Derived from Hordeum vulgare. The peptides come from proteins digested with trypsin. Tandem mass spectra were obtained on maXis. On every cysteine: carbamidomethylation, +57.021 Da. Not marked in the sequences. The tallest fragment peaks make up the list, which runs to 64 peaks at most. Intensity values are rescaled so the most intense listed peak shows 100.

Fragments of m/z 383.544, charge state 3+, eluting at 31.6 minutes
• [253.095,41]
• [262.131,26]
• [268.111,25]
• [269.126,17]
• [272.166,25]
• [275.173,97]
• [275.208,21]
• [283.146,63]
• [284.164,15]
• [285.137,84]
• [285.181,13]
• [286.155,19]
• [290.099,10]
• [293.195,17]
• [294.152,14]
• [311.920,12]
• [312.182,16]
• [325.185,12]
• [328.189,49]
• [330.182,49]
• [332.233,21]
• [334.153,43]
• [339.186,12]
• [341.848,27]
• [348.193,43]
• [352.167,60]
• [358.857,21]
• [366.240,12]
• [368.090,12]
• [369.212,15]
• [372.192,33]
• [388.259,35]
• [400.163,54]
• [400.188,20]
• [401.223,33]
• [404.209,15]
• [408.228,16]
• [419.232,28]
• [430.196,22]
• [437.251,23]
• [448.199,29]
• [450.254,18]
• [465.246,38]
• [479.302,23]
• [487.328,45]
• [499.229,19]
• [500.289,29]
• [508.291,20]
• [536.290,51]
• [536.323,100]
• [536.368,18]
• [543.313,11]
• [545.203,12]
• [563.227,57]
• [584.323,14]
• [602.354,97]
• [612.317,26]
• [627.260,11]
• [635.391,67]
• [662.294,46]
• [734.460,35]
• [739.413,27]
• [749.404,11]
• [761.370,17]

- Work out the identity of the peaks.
  275.173 = y3+, 388.259 = y4+, 487.328 = y5+, 602.354 = y6+, 739.413 = y7+, 662.294 = b5+, 761.370 = b6+

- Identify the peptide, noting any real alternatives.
    VYFHDVLAGK - 99%

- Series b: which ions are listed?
  b5 and b6.

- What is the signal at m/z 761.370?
  The m/z 761.370 peak is b6+, meaning the first 6 residues (VYFHDV), charge 1+.

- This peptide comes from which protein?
  Dirigent protein (LOC123446171, F2CQ16), residues 34 to 43.

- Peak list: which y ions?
  y3, y4, y5, y6 and y7.